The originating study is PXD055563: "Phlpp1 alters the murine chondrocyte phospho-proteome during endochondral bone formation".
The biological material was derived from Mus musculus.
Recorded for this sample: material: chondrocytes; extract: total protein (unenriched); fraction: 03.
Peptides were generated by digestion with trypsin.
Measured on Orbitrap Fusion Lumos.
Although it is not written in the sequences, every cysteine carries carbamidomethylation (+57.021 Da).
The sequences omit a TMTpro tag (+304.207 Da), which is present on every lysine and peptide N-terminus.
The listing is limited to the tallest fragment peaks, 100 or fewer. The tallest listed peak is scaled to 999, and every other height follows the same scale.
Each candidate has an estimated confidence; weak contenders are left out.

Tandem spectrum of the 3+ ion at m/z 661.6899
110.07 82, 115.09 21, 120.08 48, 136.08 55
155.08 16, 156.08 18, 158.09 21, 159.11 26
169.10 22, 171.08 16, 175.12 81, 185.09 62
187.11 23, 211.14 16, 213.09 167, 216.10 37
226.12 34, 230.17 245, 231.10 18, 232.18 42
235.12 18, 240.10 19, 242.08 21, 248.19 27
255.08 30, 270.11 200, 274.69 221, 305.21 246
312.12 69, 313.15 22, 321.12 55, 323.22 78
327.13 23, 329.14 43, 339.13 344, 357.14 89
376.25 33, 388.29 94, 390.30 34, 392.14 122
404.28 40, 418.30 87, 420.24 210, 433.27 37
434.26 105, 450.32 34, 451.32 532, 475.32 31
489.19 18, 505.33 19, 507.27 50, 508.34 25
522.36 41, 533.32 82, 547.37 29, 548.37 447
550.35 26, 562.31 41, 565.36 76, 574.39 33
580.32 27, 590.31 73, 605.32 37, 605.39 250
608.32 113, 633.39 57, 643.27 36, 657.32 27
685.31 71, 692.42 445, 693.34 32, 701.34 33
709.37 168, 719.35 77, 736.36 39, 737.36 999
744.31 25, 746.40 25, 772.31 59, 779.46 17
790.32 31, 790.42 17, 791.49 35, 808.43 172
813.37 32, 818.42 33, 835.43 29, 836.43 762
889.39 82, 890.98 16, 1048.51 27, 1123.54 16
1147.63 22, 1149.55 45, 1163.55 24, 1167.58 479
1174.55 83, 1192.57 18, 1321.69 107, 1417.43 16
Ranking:
  DSTEVPDGSVSGPK, 0.99
Modifications: only the fixed ones | Calculated mass: 1982.0453 Da | Intensity explained: 60% | Bonds covered: 11 of 13 | Protein: Transport and Golgi organization protein 1 homolog (Mia3, Q8BI84) | Measured neutral mass: 1982.048 Da
Interpreted peaks:
451.32,y1
548.37,y2
274.69,y2++
605.39,y3
692.42,y4
791.49,y5
1147.63,y9
420.24,b1
507.27,b2
608.32,b3
737.36,b4
836.43,b5
1048.51,b7
1192.57,b9
590.31,b3-H2O
719.35,b4-H2O
818.42,b5-H2O
1174.55,b9-H2O
580.32,a3
709.37,a4
808.43,a5
155.08,int GP
159.11,int SV-CO
169.10,int SV-H2O
185.09,int PD-CO
187.11,int SV
213.09,int PD
231.10,int TE
270.11,int PDG
357.14,int PDGS
305.21,intact tag